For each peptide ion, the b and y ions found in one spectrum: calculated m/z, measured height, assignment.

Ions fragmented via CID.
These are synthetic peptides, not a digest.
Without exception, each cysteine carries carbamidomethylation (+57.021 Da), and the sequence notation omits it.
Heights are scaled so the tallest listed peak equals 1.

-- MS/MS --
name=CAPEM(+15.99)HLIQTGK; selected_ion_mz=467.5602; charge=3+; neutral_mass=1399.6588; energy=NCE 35
质荷比       相对强度      归属
-----------------------------
147.113   0.01      y(1)
204.134   0.10      y(2)
217.124   0.01      y(4)^2+
232.075   0.10      b(2)
305.182   0.01      y(3)
329.128   0.01      b(3)
330.208   0.01      y(6)^2+
371.636   0.01      b(6)^2+
398.737   0.01      y(7)^2+
428.178   0.02      b(7)^2+
433.241   0.01      y(4)
458.170   0.03      b(4)
472.255   0.01      y(8)^2+
484.720   0.01      b(8)^2+
536.776   0.01      y(9)^2+
546.325   0.04      y(5)
585.303   1.00      y(10)^2+
599.273   0.01      b(10)^2+
605.206   0.01      b(5)
620.821   0.02      y(11)^2+
627.784   0.01      b(11)^2+
659.409   0.01      y(6)
742.265   0.01      b(6)
796.468   0.01      y(7)
855.349   0.01      b(7)
943.503   0.01      y(8)
968.433   0.01      b(8)
1072.546  0.01      y(9)

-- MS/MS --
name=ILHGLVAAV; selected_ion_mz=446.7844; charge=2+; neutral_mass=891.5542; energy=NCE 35
质荷比       相对强度      归属
-----------------------------
189.123   0.21      y(2)
211.132   0.01      b(4)^2+
227.175   0.01      b(2)
260.160   0.09      y(3)
333.700   0.01      y(7)^2+
352.726   0.03      b(7)^2+
359.229   0.05      y(4)
364.234   0.02      b(3)
388.245   0.88      b(8)^2+
390.242   0.01      y(8)^2+
421.256   0.01      b(4)
472.313   0.01      y(5)
529.334   0.01      y(6)
534.340   0.07      b(5)
633.408   0.25      b(6)
666.393   0.02      y(7)
704.445   0.45      b(7)
775.482   1.00      b(8)
779.477   0.01      y(8)

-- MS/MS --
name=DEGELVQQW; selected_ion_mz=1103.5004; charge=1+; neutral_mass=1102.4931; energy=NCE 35
质荷比       相对强度      归属
-----------------------------
333.156   0.02      y(2)
431.141   0.03      b(4)
461.214   0.23      y(3)
544.225   0.10      b(5)
560.283   0.09      y(4)
643.293   0.36      b(6)
673.367   0.08      y(5)
771.352   0.46      b(7)
802.409   0.02      y(6)
859.431   0.14      y(7)
899.411   1.00      b(8)
988.473   0.02      y(8)

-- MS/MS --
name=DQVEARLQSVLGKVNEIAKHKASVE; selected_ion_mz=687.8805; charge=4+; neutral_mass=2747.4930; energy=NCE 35
质荷比       相对强度      归属
-----------------------------
224.122   0.01      y(6)^3+
244.093   0.10      b(2)
247.129   0.01      y(2)
267.150   0.01      y(5)^2+
290.500   0.01      y(8)^3+
328.194   0.01      y(9)^3+
334.161   0.01      y(3)
335.680   0.03      y(6)^2+
343.161   0.04      b(3)
350.175   0.01      b(6)^2+
371.208   0.01      y(10)^3+
399.727   0.01      y(7)^2+
405.198   0.01      y(4)
406.717   0.01      b(7)^2+
409.223   0.01      y(11)^3+
435.246   0.02      y(8)^2+
442.245   0.01      y(12)^3+
470.746   0.02      b(8)^2+
472.204   0.01      b(4)
475.600   0.01      b(13)^3+
491.788   0.04      y(9)^2+
503.951   0.03      y(14)^3+
514.262   0.03      b(9)^2+
533.293   0.04      y(5)
541.646   0.07      y(15)^3+
543.241   0.01      b(5)
556.309   0.02      y(10)^2+
563.796   0.03      b(10)^2+
574.668   0.01      y(16)^3+
603.679   0.04      y(17)^3+
613.330   0.03      y(11)^2+
620.338   0.06      b(11)^2+
627.346   0.05      b(17)^3+
648.849   0.02      b(12)^2+
651.025   0.15      b(18)^3+
662.865   0.06      y(12)^2+
670.352   0.18      y(6)
699.342   0.02      b(6)
712.896   0.02      b(13)^2+
736.094   0.04      y(20)^3+
739.410   0.03      b(20)^3+
755.423   0.31      y(14)^2+
759.773   0.29      y(21)^3+
762.431   0.04      b(14)^2+
782.108   0.04      b(21)^3+
798.447   0.05      y(7)
802.787   1.00      y(22)^3+
811.965   0.24      y(15)^2+
812.426   0.24      b(7)
819.452   0.02      b(15)^2+
834.798   0.09      b(23)^3+
861.499   0.07      y(16)^2+
867.821   0.15      b(24)^3+
878.496   0.01      y(24)^3+
883.973   0.05      b(16)^2+
905.015   0.10      y(17)^2+
940.485   0.04      b(8)
940.515   0.04      b(17)^2+
969.044   0.01      y(18)^2+
976.034   0.02      b(18)^2+
982.568   0.01      y(9)
1025.586  0.01      y(19)^2+
1027.517  0.02      b(9)
1040.081  0.05      b(19)^2+
1103.637  0.01      y(20)^2+
1108.611  0.01      b(20)^2+
1111.611  0.01      y(10)
1126.585  0.03      b(10)
1139.156  0.01      y(21)^2+
1172.658  0.01      b(21)^2+
1203.677  0.01      y(22)^2+
1225.654  0.01      y(11)
1239.669  0.02      b(11)
1251.693  0.01      b(23)^2+
1296.691  0.01      b(12)
1324.722  0.01      y(12)
1424.786  0.01      b(13)

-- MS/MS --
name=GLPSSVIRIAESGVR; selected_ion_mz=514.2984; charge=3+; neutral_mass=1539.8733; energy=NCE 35
质荷比       相对强度      归属
-----------------------------
166.108   0.01      y(3)^2+
171.113   0.03      b(2)
175.119   0.01      y(1)
268.166   0.01      b(3)
274.145   0.01      y(5)^2+
274.187   0.01      y(2)
309.664   0.01      y(6)^2+
331.209   0.02      y(3)
355.198   0.01      b(4)
366.206   0.01      y(7)^2+
405.745   0.02      b(8)^2+
418.241   0.02      y(4)
442.230   0.01      b(5)
444.257   0.01      y(8)^2+
462.287   0.02      b(9)^2+
497.806   0.10      b(10)^2+
500.799   0.03      y(9)^2+
541.298   0.01      b(6)
547.283   0.05      y(5)
550.333   0.02      y(10)^2+
562.327   0.02      b(11)^2+
593.849   0.03      y(11)^2+
605.843   0.03      b(12)^2+
618.321   0.02      y(6)
634.354   0.01      b(13)^2+
637.365   0.04      y(12)^2+
654.382   0.01      b(7)
683.888   0.01      b(14)^2+
685.891   1.00      y(13)^2+
731.405   0.01      y(7)
742.433   0.01      y(14)^2+
810.483   0.01      b(8)
887.506   0.01      y(8)
923.567   0.01      b(9)
994.604   0.01      b(10)
1123.647  0.01      b(11)

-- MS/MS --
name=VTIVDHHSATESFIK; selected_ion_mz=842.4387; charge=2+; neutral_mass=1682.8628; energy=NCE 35
质荷比       相对强度      归属
-----------------------------
398.216   0.04      y(7)^2+
413.276   0.08      b(4)
494.297   0.27      y(4)
510.261   0.17      y(9)^2+
528.303   0.06      b(5)
531.272   0.02      b(10)^2+
578.791   0.42      y(10)^2+
623.340   0.06      y(5)
636.304   0.03      y(11)^2+
639.310   0.43      b(12)^2+
665.362   0.19      b(6)
685.839   0.16      y(12)^2+
712.844   0.26      b(13)^2+
724.388   0.30      y(6)
742.381   0.22      y(13)^2+
769.386   0.39      b(14)^2+
792.904   0.29      y(14)^2+
795.425   0.20      y(7)
802.421   1.00      b(7)
882.457   0.48      y(8)
889.453   0.11      b(8)
960.490   0.11      b(9)
1019.516  0.51      y(9)
1156.575  0.81      y(10)
1190.580  0.06      b(11)
1271.601  0.35      y(11)
1277.612  0.06      b(12)
1370.670  0.11      y(12)
1424.680  0.11      b(13)
1537.765  0.14      b(14)

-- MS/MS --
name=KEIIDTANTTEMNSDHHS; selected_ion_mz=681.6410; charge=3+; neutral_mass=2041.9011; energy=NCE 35
质荷比       相对强度      归属
-----------------------------
243.109   0.04      y(2)
248.101   0.01      y(4)^2+
258.145   0.04      b(2)
300.174   0.01      b(5)^2+
348.638   0.04      y(6)^2+
371.229   0.07      b(3)
380.168   0.08      y(3)
386.216   0.01      b(7)^2+
414.159   0.08      y(7)^2+
443.237   0.02      b(8)^2+
478.680   0.05      y(8)^2+
484.313   0.15      b(4)
493.761   0.09      b(9)^2+
495.195   0.06      y(4)
529.204   0.09      y(9)^2+
544.285   0.03      b(10)^2+
579.728   0.10      y(10)^2+
582.227   0.18      y(5)
599.340   0.21      b(5)
608.806   0.21      b(11)^2+
636.749   0.10      y(11)^2+
672.268   0.11      y(12)^2+
674.327   0.05      b(12)^2+
696.270   0.26      y(6)
700.388   0.06      b(6)
722.792   0.20      y(13)^2+
731.348   0.02      b(13)^2+
771.425   0.24      b(7)
774.864   0.03      b(14)^2+
780.305   0.25      y(14)^2+
827.310   0.40      y(7)
832.378   0.02      b(15)^2+
836.847   0.30      y(15)^2+
885.468   0.19      b(8)
893.389   0.58      y(16)^2+
900.907   0.05      b(16)^2+
956.353   0.24      y(8)
957.910   1.00      y(17)^2+
969.437   0.08      b(17)^2+
986.515   0.07      b(9)
1057.400  0.12      y(9)
1087.563  0.05      b(10)
1158.448  0.04      y(10)
1216.606  0.07      b(11)
1272.491  0.03      y(11)
1343.528  0.01      y(12)
1347.646  0.01      b(12)
1444.576  0.01      y(13)
1461.689  0.01      b(13)
1559.603  0.01      y(14)

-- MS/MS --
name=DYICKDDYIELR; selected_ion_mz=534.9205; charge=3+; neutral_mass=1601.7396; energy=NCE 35
质荷比       相对强度      归属
-----------------------------
175.119   0.02      y(1)
209.126   0.01      y(3)^2+
265.668   0.11      y(4)^2+
279.098   0.29      b(2)
288.203   0.30      y(2)
340.657   0.01      b(5)^2+
347.200   0.09      y(5)^2+
392.182   0.12      b(3)
398.171   0.01      b(6)^2+
404.714   0.02      y(6)^2+
417.246   0.59      y(3)
455.684   0.08      b(7)^2+
462.227   0.01      y(7)^2+
526.275   0.08      y(8)^2+
530.330   0.05      y(4)
537.216   0.01      b(8)^2+
552.212   0.02      b(4)
593.758   0.27      b(9)^2+
606.290   0.45      y(9)^2+
658.279   0.06      b(10)^2+
662.832   1.00      y(10)^2+
680.307   0.01      b(5)
693.393   0.06      y(5)
714.821   0.02      b(11)^2+
744.364   0.01      y(11)^2+
795.334   0.03      b(6)
808.420   0.01      y(6)
910.361   0.07      b(7)
923.447   0.01      y(7)
1051.542  0.01      y(8)
1073.424  0.15      b(8)
1186.509  0.01      b(9)
1211.573  0.01      y(9)
1315.551  0.01      b(10)

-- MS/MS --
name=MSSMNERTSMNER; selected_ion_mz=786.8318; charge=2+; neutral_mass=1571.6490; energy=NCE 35
质荷比       相对强度      归属
-----------------------------
304.162   0.09      y(2)
306.112   0.06      b(3)
369.166   0.01      y(6)^2+
418.204   0.16      y(3)
437.152   0.02      b(4)
447.217   0.61      y(7)^2+
469.197   0.04      b(8)^2+
511.738   0.15      y(8)^2+
512.713   0.04      b(9)^2+
549.245   0.23      y(4)
551.195   0.17      b(5)
568.759   0.05      y(9)^2+
578.233   0.01      b(10)^2+
634.280   0.22      y(10)^2+
636.277   1.00      y(5)
677.796   0.18      y(11)^2+
680.238   0.16      b(6)
721.312   0.17      y(12)^2+
737.325   0.76      y(6)
836.339   0.27      b(7)
893.426   0.18      y(7)
937.387   0.21      b(8)
1022.468  0.03      y(8)
1024.419  0.15      b(9)
1136.511  0.01      y(9)
1155.459  0.25      b(10)
1267.552  0.02      y(10)
1269.502  0.42      b(11)
1354.584  0.04      y(11)
1398.545  0.92      b(12)

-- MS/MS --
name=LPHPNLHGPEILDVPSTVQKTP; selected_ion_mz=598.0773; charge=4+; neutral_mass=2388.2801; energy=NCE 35
质荷比       相对强度      归属
-----------------------------
173.110   0.01      y(3)^2+
174.605   0.01      b(3)^2+
211.144   0.01      b(2)
217.118   0.01      y(2)
223.132   0.01      b(4)^2+
237.140   0.01      y(4)^2+
280.153   0.01      b(5)^2+
321.843   0.01      b(9)^3+
336.695   0.01      b(6)^2+
337.198   0.01      y(6)^2+
345.213   0.01      y(3)
348.203   0.01      b(3)
364.858   0.01      b(10)^3+
380.714   0.06      y(7)^2+
402.552   0.01      b(11)^3+
405.224   0.01      b(7)^2+
429.240   0.08      y(8)^2+
433.735   0.01      b(8)^2+
440.247   0.01      b(12)^3+
445.256   0.01      b(4)
473.272   0.05      y(4)
478.589   0.03      b(13)^3+
478.774   0.03      y(9)^2+
482.262   0.01      b(9)^2+
511.612   0.07      b(14)^3+
536.288   0.05      y(10)^2+
543.963   0.14      b(15)^3+
559.299   0.03      b(5)
572.340   0.08      y(5)
573.309   0.04      y(16)^3+
592.830   0.01      y(11)^2+
606.656   0.01      b(17)^3+
611.004   0.01      y(17)^3+
639.679   0.01      b(18)^3+
649.018   0.01      y(18)^3+
649.372   0.01      y(12)^2+
659.867   0.01      b(12)^2+
672.383   0.01      b(6)
673.388   0.01      y(6)
681.369   0.01      y(19)^3+
717.380   0.15      b(13)^2+
725.064   0.13      b(20)^3+
727.055   0.02      y(20)^3+
758.746   1.00      b(21)^3+
760.420   0.20      y(7)
762.419   0.01      y(14)^2+
766.915   0.37      b(14)^2+
790.930   0.02      y(15)^2+
809.442   0.02      b(7)
815.441   0.14      b(15)^2+
857.473   0.01      y(8)
858.957   0.02      b(16)^2+
859.460   0.02      y(16)^2+
866.463   0.01      b(8)
909.481   0.02      b(17)^2+
916.002   0.01      y(17)^2+
956.541   0.01      y(9)
959.015   0.01      b(18)^2+
963.516   0.01      b(9)
1023.044  0.02      b(19)^2+
1071.568  0.01      y(10)
1087.092  0.01      b(20)^2+
1092.558  0.01      b(10)
1184.652  0.01      y(11)

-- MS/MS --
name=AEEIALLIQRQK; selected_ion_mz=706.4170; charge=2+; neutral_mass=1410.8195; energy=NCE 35
质荷比       相对强度      归属
-----------------------------
201.087   0.03      b(2)
275.171   0.02      y(2)
330.130   0.23      b(3)
393.253   0.02      y(6)^2+
431.272   0.26      y(3)
443.214   0.14      b(4)
449.795   0.04      y(7)^2+
485.314   0.15      y(8)^2+
514.251   0.25      b(5)
541.856   0.33      y(9)^2+
559.331   0.62      y(4)
569.335   0.03      b(10)^2+
606.377   0.60      y(10)^2+
627.335   0.40      b(6)
633.364   0.01      b(11)^2+
670.898   0.06      y(11)^2+
672.415   1.00      y(5)
740.419   0.33      b(7)
785.499   0.99      y(6)
853.503   0.11      b(8)
898.583   0.74      y(7)
969.620   0.70      y(8)
981.562   0.02      b(9)
1082.704  0.10      y(9)
1137.663  0.22      b(10)
1211.747  0.05      y(10)
1265.721  0.15      b(11)

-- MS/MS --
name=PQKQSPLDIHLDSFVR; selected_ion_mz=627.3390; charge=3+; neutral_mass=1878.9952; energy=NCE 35
质荷比       相对强度      归属
-----------------------------
175.119   0.01      y(1)
211.132   0.01      y(3)^2+
226.119   0.19      b(2)
274.187   0.01      y(2)
285.156   0.01      b(5)^2+
354.214   0.04      b(3)
368.703   0.01      y(6)^2+
390.224   0.01      b(7)^2+
421.256   0.02      y(3)
437.233   0.17      y(7)^2+
447.738   0.05      b(8)^2+
482.272   0.06      b(4)
493.775   0.56      y(8)^2+
504.280   0.03      b(9)^2+
508.288   0.17      y(4)
551.288   0.07      y(9)^2+
569.304   0.05      b(5)
572.809   0.25      b(10)^2+
623.315   0.05      y(5)
656.356   0.11      y(11)^2+
666.357   0.01      b(6)
686.865   0.09      b(12)^2+
699.872   0.24      y(12)^2+
730.381   0.05      b(13)^2+
736.399   0.34      y(6)
763.902   0.05      y(13)^2+
779.441   0.02      b(7)
803.915   0.02      b(14)^2+
827.949   1.00      y(14)^2+
853.449   0.06      b(15)^2+
873.458   0.12      y(7)
891.979   0.02      y(15)^2+
894.468   0.30      b(8)
986.542   0.05      y(8)
1007.552  0.06      b(9)
1101.569  0.01      y(9)
1144.611  0.01      b(10)
1214.653  0.01      y(10)
1311.706  0.01      y(11)
1398.738  0.01      y(12)

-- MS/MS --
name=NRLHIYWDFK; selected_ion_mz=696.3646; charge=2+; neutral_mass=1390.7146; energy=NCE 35
质荷比       相对强度      归属
-----------------------------
271.151   0.02      b(2)
294.181   0.38      y(2)
317.693   0.01      b(5)^2+
384.235   0.01      b(3)
399.224   0.02      b(6)^2+
409.208   0.05      y(3)
436.221   0.01      y(6)^2+
492.264   0.03      b(7)^2+
521.294   0.10      b(4)
549.778   0.42      b(8)^2+
561.293   0.05      y(8)^2+
595.287   0.13      y(4)
623.312   0.09      b(9)^2+
634.378   0.27      b(5)
639.343   0.06      y(9)^2+
758.351   0.22      y(5)
797.442   0.18      b(6)
871.435   0.07      y(6)
983.521   0.18      b(7)
1008.494  0.03      y(7)
1098.548  1.00      b(8)
1121.578  0.05      y(8)
1245.616  0.11      b(9)
1277.679  0.01      y(9)

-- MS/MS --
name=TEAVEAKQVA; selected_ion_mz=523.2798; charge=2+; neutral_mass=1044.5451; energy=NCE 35
质荷比       相对强度      归属
-----------------------------
189.123   0.05      y(2)
231.098   0.13      b(2)
258.661   0.01      y(5)^2+
302.135   0.10      b(3)
317.182   0.02      y(3)
323.182   0.01      y(6)^2+
365.193   0.01      b(7)^2+
401.203   0.14      b(4)
408.235   0.01      y(8)^2+
429.222   0.22      b(8)^2+
445.277   0.07      y(4)
472.756   0.01      y(9)^2+
478.756   1.00      b(9)^2+
516.314   0.09      y(5)
530.246   0.02      b(5)
601.283   0.11      b(6)
645.357   0.23      y(6)
729.378   0.06      b(7)
744.425   0.08      y(7)
815.462   0.22      y(8)
857.436   0.34      b(8)
944.505   0.01      y(9)
956.505   0.03      b(9)